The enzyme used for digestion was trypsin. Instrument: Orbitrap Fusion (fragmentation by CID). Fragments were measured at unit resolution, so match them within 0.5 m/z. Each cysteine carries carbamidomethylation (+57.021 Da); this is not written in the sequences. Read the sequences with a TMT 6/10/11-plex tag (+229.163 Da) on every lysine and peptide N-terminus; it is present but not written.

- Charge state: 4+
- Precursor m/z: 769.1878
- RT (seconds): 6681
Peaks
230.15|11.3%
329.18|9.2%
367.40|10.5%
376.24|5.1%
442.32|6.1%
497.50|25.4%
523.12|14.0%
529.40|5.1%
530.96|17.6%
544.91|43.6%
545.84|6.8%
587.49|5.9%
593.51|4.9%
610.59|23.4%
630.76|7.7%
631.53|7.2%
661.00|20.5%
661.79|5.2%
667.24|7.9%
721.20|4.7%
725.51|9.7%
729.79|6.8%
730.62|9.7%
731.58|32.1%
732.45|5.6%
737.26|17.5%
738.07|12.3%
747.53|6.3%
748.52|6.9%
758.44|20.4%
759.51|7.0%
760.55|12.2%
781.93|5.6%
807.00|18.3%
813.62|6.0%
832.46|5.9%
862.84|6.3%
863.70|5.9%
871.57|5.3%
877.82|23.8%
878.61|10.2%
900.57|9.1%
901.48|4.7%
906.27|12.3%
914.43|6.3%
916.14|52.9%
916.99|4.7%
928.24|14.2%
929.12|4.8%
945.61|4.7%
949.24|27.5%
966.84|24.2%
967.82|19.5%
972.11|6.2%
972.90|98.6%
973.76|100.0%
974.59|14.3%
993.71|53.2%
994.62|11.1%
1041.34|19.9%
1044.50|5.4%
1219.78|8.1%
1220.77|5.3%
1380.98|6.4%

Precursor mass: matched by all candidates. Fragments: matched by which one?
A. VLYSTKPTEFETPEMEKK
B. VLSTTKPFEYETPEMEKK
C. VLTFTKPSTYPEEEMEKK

Final answer: B, VLSTTKPFEYETPEMEKK.

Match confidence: high, 99%
Interpreted peaks: b1 at 329.18; y2++ at 367.40; y1 at 376.24; b2 at 442.32; y4++ at 497.50; b3 at 529.40; b6++ at 544.91; b7++ at 593.51; y6++ at 610.59; y7++ at 661.00; y8++ at 725.51; b9++ or b5 at 731.58; y13+++ at 781.93; y9++ at 807.00; y10++ at 871.57; b11++ at 877.82; b17+++ at 900.57; y17+++ at 916.14; b12++ at 928.24; y4 or y12++ at 993.71; b14++ at 1041.34; y6 at 1219.78; y6 iso1 at 1220.77